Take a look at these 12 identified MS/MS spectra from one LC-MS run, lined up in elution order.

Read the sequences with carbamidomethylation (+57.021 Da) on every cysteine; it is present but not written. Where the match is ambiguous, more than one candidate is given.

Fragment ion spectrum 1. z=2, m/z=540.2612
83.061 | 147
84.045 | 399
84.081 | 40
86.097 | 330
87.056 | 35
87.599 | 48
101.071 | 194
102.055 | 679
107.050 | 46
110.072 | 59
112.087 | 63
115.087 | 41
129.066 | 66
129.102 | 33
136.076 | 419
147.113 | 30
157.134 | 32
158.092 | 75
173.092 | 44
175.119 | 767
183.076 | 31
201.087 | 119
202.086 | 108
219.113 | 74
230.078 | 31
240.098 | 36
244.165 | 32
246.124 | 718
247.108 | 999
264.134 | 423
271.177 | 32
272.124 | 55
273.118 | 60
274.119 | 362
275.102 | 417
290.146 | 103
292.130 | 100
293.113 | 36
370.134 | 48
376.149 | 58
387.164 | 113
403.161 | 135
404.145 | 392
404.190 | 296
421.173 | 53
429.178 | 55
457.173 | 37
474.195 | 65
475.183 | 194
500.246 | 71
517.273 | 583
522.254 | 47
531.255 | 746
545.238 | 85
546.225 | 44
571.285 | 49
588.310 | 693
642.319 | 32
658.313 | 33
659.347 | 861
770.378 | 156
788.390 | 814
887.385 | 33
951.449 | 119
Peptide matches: {"QYEAALNDR": "firm"}
Modified residues: none | Formula: C45H70N14O17 | Precursor error: +3.2 ppm | Backbone bonds with an ion: 8 of 8 | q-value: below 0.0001
Explained peaks: 84.045 imm(E-H2O), 86.097 imm(L/I), 87.056 imm(N), 101.071 a1, 102.055 imm(E), 112.087 imm(R-NH3), 136.076 imm(Y), 158.092 y1-NH3, 173.092 int EA-CO, 175.119 y1, 183.076 int EA-H2O, 201.087 int EA, 230.078 int ND, 264.134 a2, 272.124 int EAA, 273.118 y2-NH3, 274.119 b2-H2O, 275.102 b2-NH3, 290.146 y2, 292.130 b2, 293.113 int YE, 387.164 y3-NH3, 403.161 b3-H2O, 404.145 b3-NH3, 404.190 y3, 421.173 b3, 474.195 b4-H2O, 475.183 b4-NH3, 500.246 y4-NH3, 517.273 y4, 531.255 p-H2O++, 545.238 b5-H2O, 546.225 b5-NH3, 571.285 y5-NH3, 588.310 y5, 642.319 y6-NH3, 659.347 y6, 770.378 y7-H2O, 788.390 y7, 887.385 b8-H2O, 951.449 y8

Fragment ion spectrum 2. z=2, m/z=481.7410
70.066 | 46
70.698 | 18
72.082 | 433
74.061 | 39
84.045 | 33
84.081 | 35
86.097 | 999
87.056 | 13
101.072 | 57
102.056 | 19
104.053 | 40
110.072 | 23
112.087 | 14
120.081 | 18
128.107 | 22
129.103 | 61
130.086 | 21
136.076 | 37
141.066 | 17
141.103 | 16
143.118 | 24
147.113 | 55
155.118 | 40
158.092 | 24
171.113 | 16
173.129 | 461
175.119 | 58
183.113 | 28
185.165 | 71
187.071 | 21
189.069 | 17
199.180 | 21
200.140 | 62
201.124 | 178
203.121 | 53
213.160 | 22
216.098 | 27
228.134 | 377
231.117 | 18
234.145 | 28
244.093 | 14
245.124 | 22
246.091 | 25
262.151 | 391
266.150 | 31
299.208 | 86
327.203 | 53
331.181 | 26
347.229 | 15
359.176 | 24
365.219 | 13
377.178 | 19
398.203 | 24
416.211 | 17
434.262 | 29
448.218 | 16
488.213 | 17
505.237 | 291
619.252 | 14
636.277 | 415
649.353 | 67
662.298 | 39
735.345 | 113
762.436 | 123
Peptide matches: {"GGLVMGADSR": "firm"}
Modified residues: none | Formula: C38H67N13O14S | Precursor error: +2.4 ppm | Backbone bonds with an ion: 7 of 9 | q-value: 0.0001
Explained peaks: 72.082 imm(V), 86.097 imm(L/I), 87.056 a2, 104.053 imm(M), 112.087 imm(R-NH3), 143.118 int GL-CO, 158.092 y1-NH3, 171.113 int GL, 175.119 y1, 185.165 int LV-CO, 187.071 int AD, 189.069 int MG, 200.140 a3, 203.121 int VM-CO, 213.160 int LV, 228.134 b3, 231.117 int VM, 244.093 int GAD, 245.124 y2-NH3, 262.151 y2, 299.208 a4, 327.203 b4, 359.176 int VMGA, 377.178 y3, 448.218 y4, 488.213 y5-NH3, 505.237 y5, 619.252 y6-NH3, 636.277 y6, 735.345 y7

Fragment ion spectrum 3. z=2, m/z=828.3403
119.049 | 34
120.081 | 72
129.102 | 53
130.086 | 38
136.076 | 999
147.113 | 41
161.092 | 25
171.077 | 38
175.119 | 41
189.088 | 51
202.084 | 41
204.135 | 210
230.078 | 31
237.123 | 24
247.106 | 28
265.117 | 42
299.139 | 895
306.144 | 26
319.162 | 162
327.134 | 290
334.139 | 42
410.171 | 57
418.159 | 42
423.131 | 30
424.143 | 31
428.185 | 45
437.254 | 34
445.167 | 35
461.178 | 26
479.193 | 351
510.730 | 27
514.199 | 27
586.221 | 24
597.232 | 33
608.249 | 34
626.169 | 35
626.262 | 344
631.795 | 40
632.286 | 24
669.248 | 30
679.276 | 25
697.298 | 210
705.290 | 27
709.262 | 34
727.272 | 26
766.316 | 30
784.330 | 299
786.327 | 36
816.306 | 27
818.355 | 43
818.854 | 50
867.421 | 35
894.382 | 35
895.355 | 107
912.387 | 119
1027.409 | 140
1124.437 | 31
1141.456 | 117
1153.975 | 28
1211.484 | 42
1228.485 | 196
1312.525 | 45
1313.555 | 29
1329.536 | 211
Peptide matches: {"YYTSNDQSAFCDGK": "firm"}
Modified residues: only the fixed ones | Formula: C70H98N18O27S | Precursor error: +5.5 ppm | Backbone bonds with an ion: 12 of 13 | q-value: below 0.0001
Explained peaks: 120.081 imm(F), 129.102 y1-H2O, 130.086 y1-NH3, 136.076 imm(Y), 147.113 y1, 161.092 int TS-CO, 171.077 int TS-H2O, 189.088 int TS, 202.084 int SN, 204.135 y2, 230.078 int ND, 237.123 int YT-CO, 247.106 int YT-H2O, 265.117 int YT, 299.139 a2, 306.144 int SAF, 319.162 y3, 327.134 b2, 410.171 b3-H2O, 418.159 int TSND, 423.131 int FCD, 428.185 b3, 445.167 int SNDQ, 461.178 y4-H2O, 479.193 y4, 608.249 y5-H2O, 626.262 y5, 697.298 y6, 766.316 y7-H2O, 784.330 y7, 894.382 y8-H2O, 895.355 y8-NH3, 912.387 y8, 1027.409 y9, 1124.437 y10-NH3, 1141.456 y10, 1228.485 y11, 1312.525 y12-NH3, 1329.536 y12

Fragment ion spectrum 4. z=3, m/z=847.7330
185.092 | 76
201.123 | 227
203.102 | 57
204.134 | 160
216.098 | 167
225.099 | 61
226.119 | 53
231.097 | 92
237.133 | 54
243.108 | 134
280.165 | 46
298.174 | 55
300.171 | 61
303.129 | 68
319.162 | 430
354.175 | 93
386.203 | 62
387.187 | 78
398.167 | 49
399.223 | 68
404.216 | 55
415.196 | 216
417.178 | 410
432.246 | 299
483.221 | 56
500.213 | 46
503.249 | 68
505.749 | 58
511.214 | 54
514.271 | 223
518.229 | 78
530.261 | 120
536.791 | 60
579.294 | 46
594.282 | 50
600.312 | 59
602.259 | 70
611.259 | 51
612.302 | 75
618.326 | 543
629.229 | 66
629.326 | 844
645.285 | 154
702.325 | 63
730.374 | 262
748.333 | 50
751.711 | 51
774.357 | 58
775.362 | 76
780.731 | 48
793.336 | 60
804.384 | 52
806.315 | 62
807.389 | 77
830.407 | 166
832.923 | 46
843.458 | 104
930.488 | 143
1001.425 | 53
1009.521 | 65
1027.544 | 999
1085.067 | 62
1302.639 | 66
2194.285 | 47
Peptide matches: {"SLSQSSSDASSTTSSTPSLTPQQEK": "good"}
Modified residues: none | Formula: C101H169N29O47 | Precursor error: +1.8 ppm | Backbone bonds with an ion: 8 of 24 | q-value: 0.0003
Explained peaks: 201.123 b2, 280.165 int PSL-H2O, 298.174 int PSL, 303.129 int SQS, 354.175 int PQQ, 386.203 y3-H2O, 387.187 y3-NH3, 399.223 int TPSL, 404.216 y3, 483.221 int PQQE, 503.249 b5, 514.271 y9++, 612.302 y5-NH3, 629.326 y5, 730.374 y6, 843.458 y7, 930.488 y8, 1027.544 y9

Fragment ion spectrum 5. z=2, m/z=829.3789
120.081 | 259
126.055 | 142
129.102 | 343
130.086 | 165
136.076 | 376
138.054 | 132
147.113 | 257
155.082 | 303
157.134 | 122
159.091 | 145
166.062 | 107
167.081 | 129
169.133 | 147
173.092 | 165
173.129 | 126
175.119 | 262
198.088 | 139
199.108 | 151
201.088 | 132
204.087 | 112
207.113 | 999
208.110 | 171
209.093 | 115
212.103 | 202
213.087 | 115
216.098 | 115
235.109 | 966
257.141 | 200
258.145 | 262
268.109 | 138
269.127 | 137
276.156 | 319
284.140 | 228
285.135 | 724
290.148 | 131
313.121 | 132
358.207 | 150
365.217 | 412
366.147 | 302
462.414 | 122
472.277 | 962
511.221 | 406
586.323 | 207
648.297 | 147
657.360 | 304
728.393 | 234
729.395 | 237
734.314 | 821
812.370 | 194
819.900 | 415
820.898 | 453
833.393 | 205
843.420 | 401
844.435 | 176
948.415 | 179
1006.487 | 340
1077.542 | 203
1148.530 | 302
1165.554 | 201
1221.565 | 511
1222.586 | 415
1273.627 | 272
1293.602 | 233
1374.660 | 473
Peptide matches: {"SFMAGSAYDAANPVEK": "firm"}
Modified residues: none | Formula: C72H108N18O25S | Precursor error: -1.3 ppm | Backbone bonds with an ion: 11 of 15 | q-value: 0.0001
Explained peaks: 120.081 imm(F), 129.102 y1-H2O, 130.086 y1-NH3, 136.076 imm(Y), 147.113 y1, 198.088 int AGS-H2O, 207.113 a2, 216.098 int AGS, 235.109 b2, 258.145 y2-H2O, 276.156 y2, 366.147 b3, 472.277 y4, 586.323 y5, 657.360 y6, 728.393 y7, 843.420 y8, 1006.487 y9, 1221.565 y12

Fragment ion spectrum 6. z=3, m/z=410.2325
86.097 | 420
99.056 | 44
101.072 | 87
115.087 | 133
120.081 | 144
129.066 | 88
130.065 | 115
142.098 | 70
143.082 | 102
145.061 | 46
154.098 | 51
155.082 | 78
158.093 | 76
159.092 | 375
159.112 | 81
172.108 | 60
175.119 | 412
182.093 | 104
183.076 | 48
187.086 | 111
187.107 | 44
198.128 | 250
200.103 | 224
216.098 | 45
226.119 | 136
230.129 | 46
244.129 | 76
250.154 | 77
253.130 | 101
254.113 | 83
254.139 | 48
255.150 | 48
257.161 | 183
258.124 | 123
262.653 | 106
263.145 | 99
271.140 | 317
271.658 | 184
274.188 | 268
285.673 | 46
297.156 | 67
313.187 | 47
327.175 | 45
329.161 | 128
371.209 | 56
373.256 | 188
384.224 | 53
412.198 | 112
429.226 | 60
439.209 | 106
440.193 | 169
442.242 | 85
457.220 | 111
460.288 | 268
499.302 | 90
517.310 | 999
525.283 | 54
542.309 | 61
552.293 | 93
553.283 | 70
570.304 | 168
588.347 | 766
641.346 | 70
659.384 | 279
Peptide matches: {"QAAWLAAGSVVR": "firm"}
Modified residues: none | Formula: C55H89N17O15 | Precursor error: +2.7 ppm | Backbone bonds with an ion: 10 of 11 | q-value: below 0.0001
Explained peaks: 86.097 imm(L/I), 101.072 a1, 115.087 int AA-CO, 129.066 int AG, 143.082 int AA, 145.061 int GS, 158.093 y1-NH3, 159.092 imm(W), 159.112 int SV-CO, 172.108 a2, 175.119 y1, 182.093 b2-H2O, 183.076 b2-NH3, 187.107 int SV, 200.103 b2, 216.098 int AGS, 226.119 int GSV-H2O, 230.129 int AW-CO, 244.129 int GSV, 250.154 y5-H2O++, 253.130 b3-H2O, 254.113 b3-NH3, 257.161 y2-NH3, 258.124 int AW, 271.140 b3, 274.188 y2, 285.673 y6-H2O++, 313.187 int LAAG, 329.161 int AAW, 371.209 int AWL, 373.256 y3, 429.226 a4, 439.209 b4-H2O, 440.193 b4-NH3, 442.242 int AAWL, 457.220 b4, 460.288 y4, 499.302 y5-H2O, 517.310 y5, 542.309 a5, 552.293 b5-H2O, 553.283 b5-NH3, 570.304 b5, 588.347 y6, 641.346 b6, 659.384 y7

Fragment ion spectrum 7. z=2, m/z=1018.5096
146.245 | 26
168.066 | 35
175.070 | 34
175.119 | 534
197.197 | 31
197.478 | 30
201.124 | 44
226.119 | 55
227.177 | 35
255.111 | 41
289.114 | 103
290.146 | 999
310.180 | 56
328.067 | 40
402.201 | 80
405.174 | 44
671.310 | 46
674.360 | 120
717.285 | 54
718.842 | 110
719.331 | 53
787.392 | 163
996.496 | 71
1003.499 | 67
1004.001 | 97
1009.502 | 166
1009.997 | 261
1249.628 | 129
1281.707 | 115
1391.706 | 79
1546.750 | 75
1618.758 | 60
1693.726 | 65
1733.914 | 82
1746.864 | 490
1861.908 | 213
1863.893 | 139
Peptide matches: {"SSNIASEFSIGRPATIDDR": "good"}
Modified residues: none | Formula: C85H138N26O32 | Precursor error: +3.7 ppm | Backbone bonds with an ion: 8 of 18 | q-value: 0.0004
Explained peaks: 175.070 b2, 175.119 y1, 201.124 int SI, 289.114 b3, 290.146 y2, 402.201 b4, 405.174 y3, 671.310 b7-H2O, 674.360 y12++, 787.392 y7, 1009.502 p-H2O++, 1009.997 p-NH3++, 1249.628 b12, 1546.750 y14-NH3, 1746.864 b17, 1861.908 b18

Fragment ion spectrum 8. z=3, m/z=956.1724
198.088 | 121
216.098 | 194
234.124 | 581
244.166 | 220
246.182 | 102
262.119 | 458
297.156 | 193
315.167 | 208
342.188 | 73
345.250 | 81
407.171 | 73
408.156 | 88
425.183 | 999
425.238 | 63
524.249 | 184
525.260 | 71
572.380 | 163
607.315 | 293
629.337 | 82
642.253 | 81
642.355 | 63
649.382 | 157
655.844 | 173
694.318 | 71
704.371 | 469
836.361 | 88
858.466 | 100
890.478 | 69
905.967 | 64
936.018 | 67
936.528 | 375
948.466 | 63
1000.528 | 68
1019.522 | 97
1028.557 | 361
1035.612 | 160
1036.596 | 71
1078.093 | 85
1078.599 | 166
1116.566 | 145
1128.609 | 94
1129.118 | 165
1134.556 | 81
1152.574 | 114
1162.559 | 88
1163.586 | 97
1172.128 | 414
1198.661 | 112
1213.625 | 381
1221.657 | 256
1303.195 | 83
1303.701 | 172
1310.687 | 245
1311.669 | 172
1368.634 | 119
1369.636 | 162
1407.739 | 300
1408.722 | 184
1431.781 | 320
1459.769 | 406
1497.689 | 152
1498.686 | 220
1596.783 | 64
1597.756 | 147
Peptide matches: {"NFYVSTVGQRPPLPPPPATCDLNVVK": "firm"}
Modified residues: only the fixed ones | Formula: C130H204N34O37S | Precursor error: +3.7 ppm | Backbone bonds with an ion: 16 of 25 | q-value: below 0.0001
Explained peaks: 234.124 a2, 246.182 y2, 262.119 b2, 342.188 int GQR, 345.250 y3, 407.171 b3-H2O, 408.156 b3-NH3, 425.183 b3, 524.249 b4, 572.380 y5, 607.315 y11++, 642.253 int PPATCD, 655.844 y12++, 694.318 b6-H2O, 704.371 y13++, 936.018 y17++, 1019.522 y9, 1028.557 y19++, 1078.093 y20++, 1078.599 y20++ isotope, 1116.566 y10, 1128.609 y21++, 1129.118 y21++ isotope, 1134.556 b10-H2O, 1152.574 b10, 1172.128 y22++, 1213.625 y11, 1221.657 y23++, 1303.195 y24++, 1303.701 y24++ isotope, 1310.687 y12, 1407.739 y13, 1431.781 a13, 1459.769 b13

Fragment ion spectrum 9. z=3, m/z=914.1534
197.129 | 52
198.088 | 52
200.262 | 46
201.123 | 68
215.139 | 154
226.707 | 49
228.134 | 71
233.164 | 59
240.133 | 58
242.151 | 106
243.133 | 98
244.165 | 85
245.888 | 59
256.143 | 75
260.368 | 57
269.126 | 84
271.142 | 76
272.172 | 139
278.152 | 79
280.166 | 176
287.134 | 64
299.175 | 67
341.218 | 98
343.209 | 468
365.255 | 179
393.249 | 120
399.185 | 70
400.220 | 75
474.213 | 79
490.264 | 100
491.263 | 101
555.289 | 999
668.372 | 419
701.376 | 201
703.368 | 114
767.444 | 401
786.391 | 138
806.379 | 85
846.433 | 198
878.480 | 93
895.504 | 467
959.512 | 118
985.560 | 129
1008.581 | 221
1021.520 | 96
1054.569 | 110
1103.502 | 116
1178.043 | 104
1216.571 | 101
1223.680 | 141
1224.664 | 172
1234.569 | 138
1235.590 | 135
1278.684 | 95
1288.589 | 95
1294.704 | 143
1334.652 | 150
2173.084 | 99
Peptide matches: {"IEGGSYGPWSSLVIANTLQVLPDAPR": "good"}
Modified residues: none | Formula: C124H194N32O38 | Precursor error: +5.5 ppm | Backbone bonds with an ion: 11 of 25 | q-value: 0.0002
Explained peaks: 201.123 int SL, 215.139 a2, 228.134 int QV, 242.151 int LQ, 243.133 b2, 269.126 int ANT-H2O, 272.172 y2, 278.152 y5++, 287.134 int ANT, 341.218 int LQV, 343.209 y3, 400.220 int IANT, 555.289 y5, 668.372 y6, 767.444 y7, 878.480 y8-NH3, 895.504 y8, 1008.581 y9, 1216.571 b12-H2O, 1223.680 y11, 1234.569 b12, 1294.704 y12

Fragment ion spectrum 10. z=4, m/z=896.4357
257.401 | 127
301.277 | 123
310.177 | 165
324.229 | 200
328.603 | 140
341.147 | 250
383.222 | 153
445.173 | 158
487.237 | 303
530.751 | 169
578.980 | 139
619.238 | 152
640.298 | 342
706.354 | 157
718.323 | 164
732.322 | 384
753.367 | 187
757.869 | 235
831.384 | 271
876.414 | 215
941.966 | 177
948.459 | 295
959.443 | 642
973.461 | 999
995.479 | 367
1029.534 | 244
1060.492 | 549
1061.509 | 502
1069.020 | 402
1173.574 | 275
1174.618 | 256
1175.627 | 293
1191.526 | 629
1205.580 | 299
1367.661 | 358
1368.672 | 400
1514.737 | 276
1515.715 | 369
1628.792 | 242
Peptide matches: {"LPNEDYVQLTSDAFAQYLFGHSSVFINSEYK": "good"}
Modified residues: none | Formula: C165H236N38O52 | Precursor error: +4.1 ppm | Backbone bonds with an ion: 12 of 30 | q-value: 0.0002
Explained peaks: 310.177 y2, 341.147 int PNE, 619.238 int PNEDY, 640.298 y5, 732.322 b6, 753.367 y6, 757.869 y13++, 831.384 b7, 959.443 b8, 995.479 y17++, 1060.492 y18-NH3++, 1069.020 y18++, 1173.574 b10, 1205.580 b21++, 1367.661 y12, 1368.672 y12 isotope, 1514.737 y13
Further peaks fit a co-eluting peptide: YGAGPLFNQILPLLMSPSLEDQER (3+, m/z 896.80): 706.354 b7, 948.459 b9, 973.461 y8, 1191.526 y10

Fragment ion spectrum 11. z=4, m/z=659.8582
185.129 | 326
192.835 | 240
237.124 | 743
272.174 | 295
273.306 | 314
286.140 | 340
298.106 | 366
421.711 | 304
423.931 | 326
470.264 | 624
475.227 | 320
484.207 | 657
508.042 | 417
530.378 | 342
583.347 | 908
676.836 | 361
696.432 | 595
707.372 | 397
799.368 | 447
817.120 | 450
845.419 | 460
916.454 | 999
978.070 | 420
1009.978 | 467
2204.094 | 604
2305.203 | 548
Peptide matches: {"AILGDIIIPDGVDPAFLAALPEEMR": "good"}
Modified residues: none | Formula: C120H194N28O36S | Precursor error: +4.0 ppm | Backbone bonds with an ion: 6 of 24 | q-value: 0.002
Explained peaks: 185.129 b2, 286.140 int LGD, 470.264 b5, 484.207 int PDGVD, 583.347 b6, 696.432 b7, 845.419 y7, 916.454 y8

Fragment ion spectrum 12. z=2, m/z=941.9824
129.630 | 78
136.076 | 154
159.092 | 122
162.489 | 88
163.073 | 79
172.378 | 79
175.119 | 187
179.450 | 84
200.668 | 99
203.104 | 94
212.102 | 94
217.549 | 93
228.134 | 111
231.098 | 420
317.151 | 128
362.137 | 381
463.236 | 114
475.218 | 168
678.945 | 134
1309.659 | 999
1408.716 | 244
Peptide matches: {"TEMIVPQFLEMFIER": "good"}
Modified residues: none | Formula: C86H135N19O24S2 | Precursor error: +7.1 ppm | Backbone bonds with an ion: 5 of 14 | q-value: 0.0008
Explained peaks: 175.119 y1, 203.104 a2, 231.098 b2, 362.137 b3, 475.218 b4, 1309.659 y10, 1408.716 y11

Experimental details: The runs appear to be proteomic (1 µg total) injections of what may be sand samples, possibly extracted with acetic acid. They fall into two groups (e1 and e2) with three runs each. Apparently 1 µg total protein injected on a Q Exactive with a 12 cm column at room temperature; acetic acid may have been used in extraction. Proteolysis: trypsin. These are HCD spectra.